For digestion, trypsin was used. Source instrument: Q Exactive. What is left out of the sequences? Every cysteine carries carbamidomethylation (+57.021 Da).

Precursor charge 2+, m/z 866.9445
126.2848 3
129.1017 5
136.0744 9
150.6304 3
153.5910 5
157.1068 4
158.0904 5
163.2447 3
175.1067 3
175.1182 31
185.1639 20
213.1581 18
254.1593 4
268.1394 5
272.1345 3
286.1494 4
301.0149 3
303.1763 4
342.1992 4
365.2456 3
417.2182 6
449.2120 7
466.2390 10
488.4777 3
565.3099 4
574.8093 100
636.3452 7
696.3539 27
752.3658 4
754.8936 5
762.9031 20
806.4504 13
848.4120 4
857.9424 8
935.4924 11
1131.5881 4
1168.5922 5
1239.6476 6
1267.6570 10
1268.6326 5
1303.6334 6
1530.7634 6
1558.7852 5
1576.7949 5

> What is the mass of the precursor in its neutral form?
Taking the proton mass 1.00728 off the m/z and then multiplying by 2 gives 1731.874 Da.

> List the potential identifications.
VLEAGDGREGLAVYQR
Confidence in the match: probable
Alternatives: none in contention

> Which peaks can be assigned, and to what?
175.1182 y1+, 303.1763 y2+, 466.2390 y3+, 565.3099 y4+, 636.3452 y5+, 806.4504 y7+, 935.4924 y8+, 574.8093 y10++, 696.3539 y13++, 213.1581 b2+, 342.1992 b3+, 1168.5922 b12+, 1267.6570 b13+, 1558.7852 b15+, 157.1068 y1-H2O+, 158.0904 y1-NH3+, 286.1494 y2-NH3+, 449.2120 y3-NH3+, 1131.5881 y10-NH3+, 1303.6334 y12-NH3+, 752.3658 y14-NH3++, 185.1639 a2+, 857.9424 parent-H2O++, 136.0744 imm Y

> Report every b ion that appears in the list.
b2, b3, b12, b13 and b15.

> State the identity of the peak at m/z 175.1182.
The peak at m/z 175.1182 is assigned to y1+, which represents the last residue (R), charge 1+.